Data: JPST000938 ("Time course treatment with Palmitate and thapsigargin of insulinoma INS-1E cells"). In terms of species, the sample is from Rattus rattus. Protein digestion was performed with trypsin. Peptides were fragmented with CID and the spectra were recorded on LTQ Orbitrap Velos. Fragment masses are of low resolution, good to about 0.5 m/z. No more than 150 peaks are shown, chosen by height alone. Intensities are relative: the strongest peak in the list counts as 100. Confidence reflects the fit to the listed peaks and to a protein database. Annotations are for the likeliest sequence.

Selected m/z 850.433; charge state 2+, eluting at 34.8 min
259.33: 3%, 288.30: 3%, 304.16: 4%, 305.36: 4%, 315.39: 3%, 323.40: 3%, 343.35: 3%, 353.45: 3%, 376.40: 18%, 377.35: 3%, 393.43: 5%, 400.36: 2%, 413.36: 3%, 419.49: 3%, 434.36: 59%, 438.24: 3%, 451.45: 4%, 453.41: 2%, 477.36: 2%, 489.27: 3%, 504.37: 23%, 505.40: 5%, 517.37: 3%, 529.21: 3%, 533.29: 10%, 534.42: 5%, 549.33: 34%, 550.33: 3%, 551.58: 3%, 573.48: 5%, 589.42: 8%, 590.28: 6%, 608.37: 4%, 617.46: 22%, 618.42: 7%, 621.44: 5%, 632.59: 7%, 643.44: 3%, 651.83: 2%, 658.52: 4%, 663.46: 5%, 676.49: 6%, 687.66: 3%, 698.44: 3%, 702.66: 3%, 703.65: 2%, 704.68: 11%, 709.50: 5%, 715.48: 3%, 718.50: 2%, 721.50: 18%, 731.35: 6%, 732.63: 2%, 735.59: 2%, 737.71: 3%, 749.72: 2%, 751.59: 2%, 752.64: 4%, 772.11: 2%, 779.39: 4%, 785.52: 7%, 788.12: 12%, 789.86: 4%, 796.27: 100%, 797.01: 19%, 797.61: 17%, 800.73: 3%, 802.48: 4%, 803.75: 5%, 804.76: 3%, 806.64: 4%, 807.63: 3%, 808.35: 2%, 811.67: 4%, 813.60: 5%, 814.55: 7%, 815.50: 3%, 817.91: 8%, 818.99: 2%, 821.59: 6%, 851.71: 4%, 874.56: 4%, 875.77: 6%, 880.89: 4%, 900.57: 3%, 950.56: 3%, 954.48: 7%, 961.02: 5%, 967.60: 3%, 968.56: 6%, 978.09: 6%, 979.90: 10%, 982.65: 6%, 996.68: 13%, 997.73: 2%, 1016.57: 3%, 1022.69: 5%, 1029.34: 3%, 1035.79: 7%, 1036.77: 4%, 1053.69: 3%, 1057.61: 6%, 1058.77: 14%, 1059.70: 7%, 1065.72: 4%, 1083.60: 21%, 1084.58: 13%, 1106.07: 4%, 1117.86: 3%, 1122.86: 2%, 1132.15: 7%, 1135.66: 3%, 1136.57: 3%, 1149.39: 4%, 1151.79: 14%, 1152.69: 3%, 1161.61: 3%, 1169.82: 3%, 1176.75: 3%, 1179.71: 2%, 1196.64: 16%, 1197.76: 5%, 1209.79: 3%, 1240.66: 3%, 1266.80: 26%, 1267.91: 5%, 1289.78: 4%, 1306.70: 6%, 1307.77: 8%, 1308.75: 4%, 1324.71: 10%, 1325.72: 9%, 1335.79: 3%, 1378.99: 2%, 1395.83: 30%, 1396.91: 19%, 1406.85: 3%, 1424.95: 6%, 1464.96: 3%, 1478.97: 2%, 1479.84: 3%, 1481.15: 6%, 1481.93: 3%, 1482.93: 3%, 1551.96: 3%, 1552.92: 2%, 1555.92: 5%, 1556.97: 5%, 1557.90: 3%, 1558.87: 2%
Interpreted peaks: [(434.36, "y4+"), (549.33, "y5+"), (721.50, "y7+"), (996.68, "y9+"), (1083.60, "y10+"), (1196.64, "y11+"), (1324.71, "y12+"), (376.40, "b1+"), (504.37, "b2+"), (617.46, "b3+"), (704.68, "b4+"), (979.90, "b6+"), (1151.79, "b8+"), (1266.80, "b9+"), (1424.95, "b11+"), (533.29, "y10-H2O++"), (1306.70, "y12-H2O+"), (1335.79, "b10-H2O+"), (1406.85, "b11-H2O+"), (377.35, "b1+ iso1"), (505.40, "b2+ iso1"), (550.33, "y5+ iso1"), (618.42, "b3+ iso1"), (997.73, "y9+ iso1"), (1084.58, "y10+ iso1"), (1152.69, "b8+ iso1"), (1197.76, "y11+ iso1"), (1267.91, "b9+ iso1"), (1325.72, "y12+ iso1")]
Peptide call: [iTRAQ8plex]-AQLSFQGDDSATR (confidence 99%)
PTMs: an iTRAQ 8-plex tag on the N-terminus
Elemental formula: C64[13C]7H114N21[15N]O26
Calculated mass: 1698.8480 Da
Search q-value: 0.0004
Precursor neutral mass: 1698.851 Da